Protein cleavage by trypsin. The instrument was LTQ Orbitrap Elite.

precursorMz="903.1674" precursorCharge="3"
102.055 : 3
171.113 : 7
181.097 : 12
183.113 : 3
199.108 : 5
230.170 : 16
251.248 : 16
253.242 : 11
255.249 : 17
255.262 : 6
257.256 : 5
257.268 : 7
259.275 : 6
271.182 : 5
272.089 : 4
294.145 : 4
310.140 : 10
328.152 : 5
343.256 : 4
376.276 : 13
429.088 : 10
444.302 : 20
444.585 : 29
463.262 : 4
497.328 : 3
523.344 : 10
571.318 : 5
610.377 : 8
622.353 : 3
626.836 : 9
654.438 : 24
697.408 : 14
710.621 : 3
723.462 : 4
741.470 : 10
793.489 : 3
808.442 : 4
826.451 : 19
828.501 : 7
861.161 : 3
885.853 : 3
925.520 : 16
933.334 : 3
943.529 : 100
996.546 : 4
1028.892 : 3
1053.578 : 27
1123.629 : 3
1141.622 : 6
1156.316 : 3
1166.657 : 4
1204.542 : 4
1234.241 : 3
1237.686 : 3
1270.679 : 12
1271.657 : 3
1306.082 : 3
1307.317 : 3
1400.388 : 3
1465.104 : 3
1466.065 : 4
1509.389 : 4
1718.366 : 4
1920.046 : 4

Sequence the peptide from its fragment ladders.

The 3+ precursor at m/z 903.1674 corresponds to a neutral mass of 2706.480 Da.

y ions, from the C-terminus, starting at water plus a proton (19.018):
y1 376.276: +357.258 = K(+229.16)
y2 523.344: +147.068 = F
y3 610.377: +87.033 = S
y4 697.408: +87.031 = S
y5 826.451: +129.043 = E
y6 925.520: +99.069 = V
y7 996.546: +71.026 = A
y8 1053.578: +57.032 = G
y9 1166.657: +113.079 = L/I
y10 1237.686: +71.029 = A
Intact peptide (MH+) less the final y ion: 1469.80 = an open gap

b series, N-terminal residue first, counted from a proton (1.007):
b1 343.256: +342.249 = L/I with the terminal +229.16
b2 444.302: +101.046 = T
b4 654.438: +210.136 = a gap that may be L/I + P (this step gives no order)
b5 741.470: +87.032 = S
b6 828.501: +87.031 = S
b7 943.529: +115.028 = D
b9 1141.622: +198.093 = a gap that may be P + T (this step gives no order)
b10 1270.679: +129.057 = E

From b 1270.679, y 1237.686 and the neutral mass: 200.13 = a gap that may be L/I + S, or T + V (this step gives no order)

Result: (+229.16)-LT(210.136 Da)SSD(198.093 Da)E(200.13 Da)ALGAVESSFK(+229.16), incomplete where a mass is shown. L = Leu or Ile.

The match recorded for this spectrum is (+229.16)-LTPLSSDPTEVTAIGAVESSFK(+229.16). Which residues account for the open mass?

Gap 210.136 -> PL (210.137)
Gap 198.093 -> PT (198.100)
Gap 200.13 -> VT (200.116)
Calculated mass 2706.473 Da; observed 2706.480 Da.

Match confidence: 0.99
Peaks accounted for: 376.276 y(1) | 523.344 y(2) | 610.377 y(3) | 697.408 y(4) | 826.451 y(5) | 925.520 y(6) | 463.262 y(6)^2 | 996.546 y(7) | 1053.578 y(8) | 1166.657 y(9) | 1237.686 y(10) | 343.256 b(1) | 444.302 b(2) | 654.438 b(4) | 741.470 b(5) | 828.501 b(6) | 943.529 b(7) | 1141.622 b(9) | 1270.679 b(10) | 808.442 y(5)-18 | 723.462 b(5)-18 | 1123.629 b(9)-18 | 171.113 int IG | 181.097 int TP-18 | 199.108 int TP | 310.140 int PTE-18 | 328.152 int PTE | 102.055 immonium E | 230.170 intact tag